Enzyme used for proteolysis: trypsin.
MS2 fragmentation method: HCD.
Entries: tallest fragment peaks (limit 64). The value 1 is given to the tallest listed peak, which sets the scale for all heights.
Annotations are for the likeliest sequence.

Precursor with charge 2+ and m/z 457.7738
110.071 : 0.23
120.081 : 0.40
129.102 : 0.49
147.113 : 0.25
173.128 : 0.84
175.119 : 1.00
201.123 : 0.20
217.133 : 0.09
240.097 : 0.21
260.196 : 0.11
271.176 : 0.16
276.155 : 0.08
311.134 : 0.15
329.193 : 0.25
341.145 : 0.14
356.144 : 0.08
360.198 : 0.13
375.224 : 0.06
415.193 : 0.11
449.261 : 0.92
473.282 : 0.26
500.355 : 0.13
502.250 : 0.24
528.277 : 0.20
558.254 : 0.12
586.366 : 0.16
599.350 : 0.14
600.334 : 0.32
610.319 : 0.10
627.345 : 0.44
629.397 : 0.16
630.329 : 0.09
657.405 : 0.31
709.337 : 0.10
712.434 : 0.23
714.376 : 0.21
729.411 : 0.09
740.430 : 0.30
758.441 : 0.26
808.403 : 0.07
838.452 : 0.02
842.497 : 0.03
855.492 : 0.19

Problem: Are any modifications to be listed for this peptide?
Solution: None.

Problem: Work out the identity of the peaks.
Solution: 175.119 [y1+], 271.176 [y2-NH3+], 415.193 [b3+], 449.261 [prec-NH3++], 500.355 [y4+], 528.277 [b4+], 599.350 [a5+], 610.319 [b5-NH3+], 627.345 [b5+], 629.397 [y5+], 712.434 [a6+], 740.430 [b6+], 758.441 [y6+]

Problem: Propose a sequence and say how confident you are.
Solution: REELVLR [0.99]

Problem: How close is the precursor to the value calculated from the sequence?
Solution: Theory gives m/z 457.7745; the error is then -1.6 ppm.

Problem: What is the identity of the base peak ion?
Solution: The m/z 175.119 peak is y1+, meaning the last residue (R), charge 1+.

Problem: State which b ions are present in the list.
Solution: b3, b4, b5 and b6.